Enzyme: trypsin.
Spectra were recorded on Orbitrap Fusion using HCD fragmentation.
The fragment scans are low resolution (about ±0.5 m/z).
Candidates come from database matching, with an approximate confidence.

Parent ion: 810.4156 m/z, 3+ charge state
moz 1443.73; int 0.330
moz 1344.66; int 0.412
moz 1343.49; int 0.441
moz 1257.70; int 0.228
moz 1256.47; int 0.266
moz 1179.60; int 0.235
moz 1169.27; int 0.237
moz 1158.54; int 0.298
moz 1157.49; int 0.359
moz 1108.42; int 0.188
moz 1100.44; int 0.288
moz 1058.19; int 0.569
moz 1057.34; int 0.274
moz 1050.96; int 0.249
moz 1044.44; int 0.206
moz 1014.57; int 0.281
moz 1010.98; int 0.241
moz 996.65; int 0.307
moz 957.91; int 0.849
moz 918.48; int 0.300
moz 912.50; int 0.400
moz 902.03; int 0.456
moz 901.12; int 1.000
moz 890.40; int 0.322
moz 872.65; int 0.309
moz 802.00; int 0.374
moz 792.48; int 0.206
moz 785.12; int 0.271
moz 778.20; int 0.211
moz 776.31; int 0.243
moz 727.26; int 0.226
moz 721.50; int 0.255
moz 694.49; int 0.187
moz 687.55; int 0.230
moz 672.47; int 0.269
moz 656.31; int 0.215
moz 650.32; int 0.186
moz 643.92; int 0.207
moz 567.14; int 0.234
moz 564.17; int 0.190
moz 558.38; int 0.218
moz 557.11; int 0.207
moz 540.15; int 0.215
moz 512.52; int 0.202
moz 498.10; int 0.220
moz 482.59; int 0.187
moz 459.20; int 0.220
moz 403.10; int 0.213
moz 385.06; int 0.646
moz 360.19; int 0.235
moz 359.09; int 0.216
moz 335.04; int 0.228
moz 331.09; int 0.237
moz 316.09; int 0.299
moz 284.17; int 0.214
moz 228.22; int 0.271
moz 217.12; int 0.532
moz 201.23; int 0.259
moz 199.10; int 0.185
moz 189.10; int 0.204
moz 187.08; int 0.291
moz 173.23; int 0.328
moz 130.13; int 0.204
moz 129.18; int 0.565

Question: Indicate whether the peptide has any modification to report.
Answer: No, there is none to report.

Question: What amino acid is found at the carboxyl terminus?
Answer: Lysine [K].

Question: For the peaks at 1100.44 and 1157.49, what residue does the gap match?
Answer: The two peaks differ by 57.05; this matches glycine (G), residue mass 57.02.

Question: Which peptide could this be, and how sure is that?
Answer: TDVSILGGMIVSVGDKYIDMSTK, 99%

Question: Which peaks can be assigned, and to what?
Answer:
- 189.10: a2
- 199.10: b2-H2O
- 217.12: b2
- 316.09: b3
- 335.04: y3
- 385.06: b4-H2O
- 403.10: b4
- 564.17: y5-NH3
- 656.31: b14-H2O^2
- 672.47: y12^2
- 872.65: y16^2
- 901.12: y17^2
- 957.91: y18^2
- 1057.34: y20^2
- 1100.44: y9
- 1157.49: y10
- 1158.54: y10 isotope
- 1256.47: y11
- 1343.49: y12
- 1344.66: y12 isotope

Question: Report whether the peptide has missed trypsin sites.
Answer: Yes, 1: after K16.

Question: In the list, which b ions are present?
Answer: b2, b3 and b4.